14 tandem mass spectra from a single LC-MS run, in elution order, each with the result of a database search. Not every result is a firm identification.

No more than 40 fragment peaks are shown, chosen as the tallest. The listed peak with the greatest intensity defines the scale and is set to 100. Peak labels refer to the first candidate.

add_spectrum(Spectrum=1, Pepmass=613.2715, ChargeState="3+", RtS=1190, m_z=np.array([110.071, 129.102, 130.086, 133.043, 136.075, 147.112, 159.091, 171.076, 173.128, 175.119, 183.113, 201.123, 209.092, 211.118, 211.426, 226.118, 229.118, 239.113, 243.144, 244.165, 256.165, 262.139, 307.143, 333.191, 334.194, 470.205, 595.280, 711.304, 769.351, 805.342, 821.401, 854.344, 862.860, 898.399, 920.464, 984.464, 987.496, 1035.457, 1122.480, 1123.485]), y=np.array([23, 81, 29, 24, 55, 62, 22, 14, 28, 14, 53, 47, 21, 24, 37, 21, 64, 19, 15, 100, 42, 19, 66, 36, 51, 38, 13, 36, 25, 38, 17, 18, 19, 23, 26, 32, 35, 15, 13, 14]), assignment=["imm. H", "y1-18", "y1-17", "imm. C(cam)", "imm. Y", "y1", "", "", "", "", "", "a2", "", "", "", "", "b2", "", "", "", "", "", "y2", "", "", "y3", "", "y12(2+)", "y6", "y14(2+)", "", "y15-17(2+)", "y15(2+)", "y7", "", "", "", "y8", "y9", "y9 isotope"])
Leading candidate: LDSTNANSHEGE[+14.0157]VYC[+57.0215]K
Posterior probability: 0.85
Close rivals: nothing close
PTMs: methylation on E12 and carbamidomethylation on C15
Molecular formula: C75H116N22O30S
Protein: Cysteine and glycine-rich protein 1-like (LOC116306377, A0A6P8IYN5)

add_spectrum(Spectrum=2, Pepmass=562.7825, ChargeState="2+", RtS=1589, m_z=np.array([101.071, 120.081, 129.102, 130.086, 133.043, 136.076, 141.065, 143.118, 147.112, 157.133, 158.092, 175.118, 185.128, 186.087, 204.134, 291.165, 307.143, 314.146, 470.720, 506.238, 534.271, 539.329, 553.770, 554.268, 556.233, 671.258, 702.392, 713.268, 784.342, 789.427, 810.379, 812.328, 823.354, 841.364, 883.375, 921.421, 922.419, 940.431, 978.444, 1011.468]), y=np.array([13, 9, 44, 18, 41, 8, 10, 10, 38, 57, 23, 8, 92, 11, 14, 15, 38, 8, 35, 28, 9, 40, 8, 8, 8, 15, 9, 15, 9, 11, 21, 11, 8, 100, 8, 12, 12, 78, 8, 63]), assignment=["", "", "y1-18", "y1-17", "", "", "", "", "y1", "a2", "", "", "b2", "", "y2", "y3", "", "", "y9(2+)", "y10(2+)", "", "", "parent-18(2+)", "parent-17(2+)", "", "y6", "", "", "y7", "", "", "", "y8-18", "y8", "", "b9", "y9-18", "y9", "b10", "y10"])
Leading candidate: IAVGIDNESGK, carrying a sodium ion in place of a proton (+21.982 Da) at an undetermined site
Posterior probability: 0.90
Close rivals: nothing close
Protein: DELTA-actitoxin-Afr1a (B9W5G6)

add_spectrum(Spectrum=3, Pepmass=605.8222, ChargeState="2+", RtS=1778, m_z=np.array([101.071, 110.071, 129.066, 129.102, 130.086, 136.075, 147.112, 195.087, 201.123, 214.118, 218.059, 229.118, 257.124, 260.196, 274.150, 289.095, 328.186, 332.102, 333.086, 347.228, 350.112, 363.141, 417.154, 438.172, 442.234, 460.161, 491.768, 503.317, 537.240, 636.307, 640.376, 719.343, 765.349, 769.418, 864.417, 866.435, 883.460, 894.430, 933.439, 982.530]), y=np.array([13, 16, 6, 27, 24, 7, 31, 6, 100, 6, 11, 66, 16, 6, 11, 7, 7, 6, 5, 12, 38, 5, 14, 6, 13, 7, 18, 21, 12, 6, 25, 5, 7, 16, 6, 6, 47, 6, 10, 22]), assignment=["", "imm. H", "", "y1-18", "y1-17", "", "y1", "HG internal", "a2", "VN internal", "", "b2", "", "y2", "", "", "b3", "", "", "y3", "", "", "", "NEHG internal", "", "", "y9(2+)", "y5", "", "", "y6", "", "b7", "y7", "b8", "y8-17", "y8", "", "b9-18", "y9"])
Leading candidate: DLVNEHGVSIK
Posterior probability: 0.99
Close rivals: nothing close
PTMs: none
Molecular formula: C52H87N15O18
Protein: Hemicentin-1-like (LOC116296164, A0A6P8I5H0)

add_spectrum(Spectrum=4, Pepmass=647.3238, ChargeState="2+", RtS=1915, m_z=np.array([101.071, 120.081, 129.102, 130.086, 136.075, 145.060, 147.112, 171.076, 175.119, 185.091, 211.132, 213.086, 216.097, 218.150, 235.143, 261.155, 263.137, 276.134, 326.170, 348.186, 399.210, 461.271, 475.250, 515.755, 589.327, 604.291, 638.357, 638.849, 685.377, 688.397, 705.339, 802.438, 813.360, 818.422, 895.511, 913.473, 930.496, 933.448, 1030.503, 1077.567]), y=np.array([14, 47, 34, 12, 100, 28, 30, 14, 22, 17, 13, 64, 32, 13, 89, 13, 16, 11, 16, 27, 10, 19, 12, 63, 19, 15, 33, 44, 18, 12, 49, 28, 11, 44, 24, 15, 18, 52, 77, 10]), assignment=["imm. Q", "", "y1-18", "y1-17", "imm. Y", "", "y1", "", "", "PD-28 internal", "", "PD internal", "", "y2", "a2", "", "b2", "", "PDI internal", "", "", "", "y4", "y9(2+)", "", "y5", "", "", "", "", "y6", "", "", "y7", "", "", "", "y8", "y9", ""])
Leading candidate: VYPDITEQEAK picked at isotope +1
Posterior probability: 0.99
Close rivals: nothing close
PTMs: none
Molecular formula: C57H89N13O21
Protein: 5'-3' exoribonuclease (LOC116306759, A0A6P8IZS9)

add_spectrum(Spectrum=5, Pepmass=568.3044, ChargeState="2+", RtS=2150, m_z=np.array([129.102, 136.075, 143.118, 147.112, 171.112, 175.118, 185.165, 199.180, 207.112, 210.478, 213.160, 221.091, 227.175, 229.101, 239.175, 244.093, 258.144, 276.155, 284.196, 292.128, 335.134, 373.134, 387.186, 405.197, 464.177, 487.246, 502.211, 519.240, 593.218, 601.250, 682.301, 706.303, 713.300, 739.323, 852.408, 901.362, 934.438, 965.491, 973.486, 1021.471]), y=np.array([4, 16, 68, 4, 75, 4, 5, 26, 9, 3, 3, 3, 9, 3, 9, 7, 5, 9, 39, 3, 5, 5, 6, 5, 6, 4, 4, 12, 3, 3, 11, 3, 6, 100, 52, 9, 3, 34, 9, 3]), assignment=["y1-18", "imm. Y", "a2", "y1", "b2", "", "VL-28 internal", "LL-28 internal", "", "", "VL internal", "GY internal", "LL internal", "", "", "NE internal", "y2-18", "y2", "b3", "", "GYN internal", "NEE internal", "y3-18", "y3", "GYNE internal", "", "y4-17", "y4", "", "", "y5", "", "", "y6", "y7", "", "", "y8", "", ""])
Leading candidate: AVLLGYNEEK
Posterior probability: 0.99
Close rivals: nothing close
PTMs: none
Molecular formula: C51H82N12O17
Protein: Uncharacterized protein LOC116290938 (LOC116290938, A0A6P8HMQ5)

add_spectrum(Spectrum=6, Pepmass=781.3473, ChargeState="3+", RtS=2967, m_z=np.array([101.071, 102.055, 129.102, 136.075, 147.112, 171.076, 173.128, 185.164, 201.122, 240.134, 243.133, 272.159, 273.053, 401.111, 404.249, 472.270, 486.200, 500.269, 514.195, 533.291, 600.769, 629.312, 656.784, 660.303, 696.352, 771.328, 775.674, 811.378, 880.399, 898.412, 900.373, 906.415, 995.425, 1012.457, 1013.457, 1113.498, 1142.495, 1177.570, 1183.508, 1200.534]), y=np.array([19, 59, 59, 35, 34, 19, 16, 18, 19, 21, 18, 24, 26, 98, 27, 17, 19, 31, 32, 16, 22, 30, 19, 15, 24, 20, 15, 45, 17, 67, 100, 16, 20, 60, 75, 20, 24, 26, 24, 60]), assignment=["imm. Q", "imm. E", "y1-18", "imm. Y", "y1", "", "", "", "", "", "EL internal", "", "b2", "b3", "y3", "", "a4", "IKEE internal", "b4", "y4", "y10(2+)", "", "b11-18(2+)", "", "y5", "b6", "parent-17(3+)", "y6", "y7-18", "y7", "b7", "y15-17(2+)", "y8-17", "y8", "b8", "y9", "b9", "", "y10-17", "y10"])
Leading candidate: C[+39.9949]EQIKEELESTNSDYEKEK
Posterior probability: 0.75
Close rivals: nothing close

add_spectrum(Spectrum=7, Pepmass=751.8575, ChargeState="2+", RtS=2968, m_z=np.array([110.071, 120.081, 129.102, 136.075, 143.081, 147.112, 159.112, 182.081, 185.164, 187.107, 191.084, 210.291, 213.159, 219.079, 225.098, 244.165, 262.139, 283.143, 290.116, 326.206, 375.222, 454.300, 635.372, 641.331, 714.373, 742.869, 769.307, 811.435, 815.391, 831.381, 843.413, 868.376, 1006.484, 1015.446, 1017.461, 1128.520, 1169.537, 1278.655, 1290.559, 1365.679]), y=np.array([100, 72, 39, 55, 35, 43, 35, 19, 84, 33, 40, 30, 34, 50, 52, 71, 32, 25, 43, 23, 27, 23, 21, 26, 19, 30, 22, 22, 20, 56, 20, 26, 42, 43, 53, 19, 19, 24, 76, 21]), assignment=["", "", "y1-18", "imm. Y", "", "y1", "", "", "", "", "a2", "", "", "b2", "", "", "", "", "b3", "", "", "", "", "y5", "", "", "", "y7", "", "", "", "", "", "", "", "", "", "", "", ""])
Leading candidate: SMAATNDGISYMIK picked at isotope +1
Posterior probability: 0.85
Close rivals: nothing close
PTMs: none
Molecular formula: C63H104N16O22S2
Protein: DnaJ homolog subfamily C member 13-like (LOC116306198, A0A6P8IXI7)

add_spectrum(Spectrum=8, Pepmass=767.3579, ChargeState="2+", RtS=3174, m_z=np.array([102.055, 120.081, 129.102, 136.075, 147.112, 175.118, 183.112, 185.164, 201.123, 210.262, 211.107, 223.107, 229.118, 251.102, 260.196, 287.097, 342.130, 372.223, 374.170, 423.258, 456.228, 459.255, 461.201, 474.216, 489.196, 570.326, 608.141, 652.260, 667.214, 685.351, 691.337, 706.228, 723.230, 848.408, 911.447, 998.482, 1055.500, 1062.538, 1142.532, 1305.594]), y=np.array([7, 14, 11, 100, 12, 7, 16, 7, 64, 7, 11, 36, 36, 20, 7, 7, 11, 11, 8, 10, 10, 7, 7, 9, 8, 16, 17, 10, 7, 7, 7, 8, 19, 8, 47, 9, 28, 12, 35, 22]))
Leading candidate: unknown

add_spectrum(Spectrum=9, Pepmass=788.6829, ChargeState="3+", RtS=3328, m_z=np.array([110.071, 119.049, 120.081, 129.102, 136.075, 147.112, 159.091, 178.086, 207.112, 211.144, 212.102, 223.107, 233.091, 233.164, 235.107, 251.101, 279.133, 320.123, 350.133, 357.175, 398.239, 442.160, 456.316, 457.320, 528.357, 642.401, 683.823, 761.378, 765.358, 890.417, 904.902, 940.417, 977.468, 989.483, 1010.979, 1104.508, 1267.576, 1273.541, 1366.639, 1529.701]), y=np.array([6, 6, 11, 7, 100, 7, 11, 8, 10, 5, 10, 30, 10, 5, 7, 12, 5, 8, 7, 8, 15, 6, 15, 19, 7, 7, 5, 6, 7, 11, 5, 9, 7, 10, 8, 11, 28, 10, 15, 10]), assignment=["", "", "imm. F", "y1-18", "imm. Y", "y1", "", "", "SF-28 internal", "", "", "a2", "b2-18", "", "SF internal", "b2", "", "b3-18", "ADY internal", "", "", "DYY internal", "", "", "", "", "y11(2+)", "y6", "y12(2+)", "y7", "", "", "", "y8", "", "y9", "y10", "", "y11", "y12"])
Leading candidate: YSSFADYYVYDVENNKEEK picked at isotope +1
Posterior probability: 0.99
Close rivals: nothing close
PTMs: none
Molecular formula: C107H147N23O38
Protein: Prolyl endopeptidase FAP-like isoform X1 (LOC116288625, A0A6P8HFE3)

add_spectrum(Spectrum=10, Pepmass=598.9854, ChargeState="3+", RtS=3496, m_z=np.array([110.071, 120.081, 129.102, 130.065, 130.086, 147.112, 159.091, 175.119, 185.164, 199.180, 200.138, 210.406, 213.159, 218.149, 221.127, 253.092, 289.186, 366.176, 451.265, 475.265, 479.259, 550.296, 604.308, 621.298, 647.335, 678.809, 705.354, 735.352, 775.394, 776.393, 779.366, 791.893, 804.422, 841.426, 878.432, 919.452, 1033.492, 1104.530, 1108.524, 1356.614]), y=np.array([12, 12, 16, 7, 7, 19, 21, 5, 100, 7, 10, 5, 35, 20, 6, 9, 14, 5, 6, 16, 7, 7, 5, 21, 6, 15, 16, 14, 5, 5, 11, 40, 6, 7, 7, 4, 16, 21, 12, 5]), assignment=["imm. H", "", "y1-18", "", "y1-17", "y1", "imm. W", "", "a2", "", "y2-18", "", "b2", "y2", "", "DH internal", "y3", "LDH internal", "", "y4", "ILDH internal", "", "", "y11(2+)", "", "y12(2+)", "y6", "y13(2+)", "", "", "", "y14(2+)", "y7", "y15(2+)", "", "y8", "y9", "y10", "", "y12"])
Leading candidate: LVILDHANDVSE[+14.0157]WAAK
Posterior probability: 0.70
Close rivals: nothing close

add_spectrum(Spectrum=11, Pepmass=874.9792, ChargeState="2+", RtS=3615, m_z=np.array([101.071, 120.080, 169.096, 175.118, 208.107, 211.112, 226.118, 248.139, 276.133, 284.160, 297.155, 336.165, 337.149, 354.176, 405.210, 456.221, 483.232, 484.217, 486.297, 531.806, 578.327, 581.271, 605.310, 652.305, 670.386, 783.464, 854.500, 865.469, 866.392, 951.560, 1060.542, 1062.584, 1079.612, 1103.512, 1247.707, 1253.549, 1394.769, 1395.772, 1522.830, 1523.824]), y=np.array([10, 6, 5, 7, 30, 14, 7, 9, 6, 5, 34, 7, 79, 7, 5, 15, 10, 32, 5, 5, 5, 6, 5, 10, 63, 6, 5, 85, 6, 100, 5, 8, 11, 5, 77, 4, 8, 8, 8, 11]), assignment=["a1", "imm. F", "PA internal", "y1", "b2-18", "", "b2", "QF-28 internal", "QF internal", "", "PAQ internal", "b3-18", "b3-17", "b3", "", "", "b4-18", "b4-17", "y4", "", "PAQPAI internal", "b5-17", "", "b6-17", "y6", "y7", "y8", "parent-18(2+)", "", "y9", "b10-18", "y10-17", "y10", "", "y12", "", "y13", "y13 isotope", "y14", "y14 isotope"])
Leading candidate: QPQFPAQPAIPSPLTR picked at isotope +1
Posterior probability: 0.99
Close rivals: nothing close
PTMs: none
Molecular formula: C80H126N22O22
Protein: ELAV-like protein 1-B (LOC116299148, A0A6P8IDN6)

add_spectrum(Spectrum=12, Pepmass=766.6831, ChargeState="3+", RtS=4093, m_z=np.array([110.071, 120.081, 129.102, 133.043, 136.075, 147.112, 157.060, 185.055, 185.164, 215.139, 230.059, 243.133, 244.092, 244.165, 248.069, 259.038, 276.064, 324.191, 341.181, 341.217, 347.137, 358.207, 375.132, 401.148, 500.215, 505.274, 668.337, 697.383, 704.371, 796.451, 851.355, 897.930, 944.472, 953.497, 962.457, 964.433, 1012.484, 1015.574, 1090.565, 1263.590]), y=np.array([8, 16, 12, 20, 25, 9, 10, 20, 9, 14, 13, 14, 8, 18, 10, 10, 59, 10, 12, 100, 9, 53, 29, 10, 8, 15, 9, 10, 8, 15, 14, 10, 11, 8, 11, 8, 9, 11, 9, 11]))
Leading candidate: none found

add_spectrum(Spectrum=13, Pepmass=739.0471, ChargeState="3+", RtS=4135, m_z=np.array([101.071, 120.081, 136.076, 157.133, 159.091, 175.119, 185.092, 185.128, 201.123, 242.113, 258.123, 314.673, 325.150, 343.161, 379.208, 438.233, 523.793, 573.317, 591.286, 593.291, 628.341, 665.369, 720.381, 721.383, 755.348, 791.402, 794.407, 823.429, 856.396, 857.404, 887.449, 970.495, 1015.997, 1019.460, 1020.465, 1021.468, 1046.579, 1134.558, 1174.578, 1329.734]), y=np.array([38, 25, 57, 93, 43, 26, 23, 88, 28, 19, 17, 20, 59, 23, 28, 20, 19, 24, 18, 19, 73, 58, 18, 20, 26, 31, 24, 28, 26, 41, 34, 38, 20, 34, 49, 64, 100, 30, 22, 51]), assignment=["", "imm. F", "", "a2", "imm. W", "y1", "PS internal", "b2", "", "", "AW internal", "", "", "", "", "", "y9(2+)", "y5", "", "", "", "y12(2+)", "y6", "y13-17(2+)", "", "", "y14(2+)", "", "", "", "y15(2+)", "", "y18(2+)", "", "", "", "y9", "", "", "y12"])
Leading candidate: ALADAWEEPSVP[+15.9949]AK[+14.0157]FPLGMR
Posterior probability: 0.40
Close rivals: nothing close

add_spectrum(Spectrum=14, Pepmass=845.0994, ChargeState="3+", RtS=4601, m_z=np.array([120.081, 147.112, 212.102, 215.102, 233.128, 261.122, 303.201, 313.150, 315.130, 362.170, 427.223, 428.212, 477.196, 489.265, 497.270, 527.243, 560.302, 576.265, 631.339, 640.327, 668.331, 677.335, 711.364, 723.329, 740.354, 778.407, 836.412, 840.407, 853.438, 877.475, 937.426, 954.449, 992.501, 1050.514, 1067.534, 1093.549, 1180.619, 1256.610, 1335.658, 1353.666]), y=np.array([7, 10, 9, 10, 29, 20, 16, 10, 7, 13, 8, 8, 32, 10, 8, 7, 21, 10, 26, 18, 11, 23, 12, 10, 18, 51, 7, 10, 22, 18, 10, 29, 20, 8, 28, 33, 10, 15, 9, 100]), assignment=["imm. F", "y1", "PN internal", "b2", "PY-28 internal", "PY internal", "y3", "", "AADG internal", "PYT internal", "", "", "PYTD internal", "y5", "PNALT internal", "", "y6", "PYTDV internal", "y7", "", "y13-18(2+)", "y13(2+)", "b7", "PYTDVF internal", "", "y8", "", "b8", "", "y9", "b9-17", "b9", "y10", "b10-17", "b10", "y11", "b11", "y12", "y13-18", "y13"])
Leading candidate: VN[+0.9840]PNALTENILPYTDVFAAADGVK
Posterior probability: 0.90
Close rivals: VNPN[+0.9840]ALTENILPYTDVFAAADGVK (confidence 0.05)
These differ only in where the modification sits.
PTMs: deamidation on N2
Molecular formula: C114H177N27O38
Protein: Nascent polypeptide-associated complex subunit alpha, muscle-specific form-like isoform X1 (LOC116289450, A0A6P8H9N4)

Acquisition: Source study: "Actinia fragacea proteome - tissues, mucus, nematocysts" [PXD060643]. Taxonomy: Actinia fragacea. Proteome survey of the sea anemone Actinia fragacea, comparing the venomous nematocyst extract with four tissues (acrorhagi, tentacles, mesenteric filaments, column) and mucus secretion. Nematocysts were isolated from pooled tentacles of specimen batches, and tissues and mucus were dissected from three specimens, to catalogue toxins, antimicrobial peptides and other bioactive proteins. Experimental condition: material: nematocysts; extract: SDT buffer protein extract, trypsin digest. Cleavage enzyme: trypsin. Recorded on Q Exactive HF.